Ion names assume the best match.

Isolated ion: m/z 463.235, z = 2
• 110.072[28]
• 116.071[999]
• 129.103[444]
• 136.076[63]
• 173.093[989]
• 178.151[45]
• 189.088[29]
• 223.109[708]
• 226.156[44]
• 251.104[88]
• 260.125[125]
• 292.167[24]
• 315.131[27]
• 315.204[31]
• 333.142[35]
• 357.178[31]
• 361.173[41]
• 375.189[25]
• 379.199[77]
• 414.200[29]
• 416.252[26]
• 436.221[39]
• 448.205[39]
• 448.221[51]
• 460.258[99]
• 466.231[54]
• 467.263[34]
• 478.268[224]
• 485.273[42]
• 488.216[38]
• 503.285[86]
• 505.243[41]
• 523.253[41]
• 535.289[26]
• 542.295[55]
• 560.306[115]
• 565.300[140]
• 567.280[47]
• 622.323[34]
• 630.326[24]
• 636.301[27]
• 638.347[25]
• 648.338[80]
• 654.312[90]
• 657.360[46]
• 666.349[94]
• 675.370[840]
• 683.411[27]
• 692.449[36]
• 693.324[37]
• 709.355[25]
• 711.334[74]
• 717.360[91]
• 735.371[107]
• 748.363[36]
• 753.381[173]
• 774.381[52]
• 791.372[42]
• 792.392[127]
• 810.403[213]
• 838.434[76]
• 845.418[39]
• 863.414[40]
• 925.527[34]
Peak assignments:
- 116.071: y1+ +P
- 173.093: y2+ +G
- 260.125: y3+ +S
- 361.173: y4+ +T
- 448.205: y5+ +S
- 675.370: y7+ +KV
- 838.434: y8+ +Y
- 251.104: b2+ +SY
- 379.199: b3+ +K
- 478.268: b4+ +V
- 565.300: b5+ +S
- 666.349: b6+ +T
- 753.381: b7+ +S
- 810.403: b8+ +G
- 657.360: y7-H2O+
- 460.258: b4-H2O+
- 648.338: b6-H2O+
- 735.371: b7-H2O+
- 792.392: b8-H2O+
- 223.109: a2+
- 189.088: internal-ST
- 292.167: internal-YK
- 315.204: internal-KVS
- 333.142: internal-STSG
- 375.189: internal-VSTS
- 416.252: internal-KVST
- 136.076: imm(Y)
Best candidate: SYKVSTSGP, probability 99%
Modifications: none
Formula: C40H64N10O15
Calculated mass: 924.4553 Da
Matched intensity: 73%
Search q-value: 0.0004
Source protein: Keratin, type II cytoskeletal 8 (KRT8, P05787)
Location: 9-17
Taxon: Homo sapiens
Residues the ladder does not order: none

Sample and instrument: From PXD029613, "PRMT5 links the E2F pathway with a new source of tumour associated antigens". The sample was sourced from Homo sapiens. Recorded for this sample: strain: HCT116; material: colon cancer cells. Protease digestion: not performed. Acquisition instrument: Orbitrap Fusion Lumos.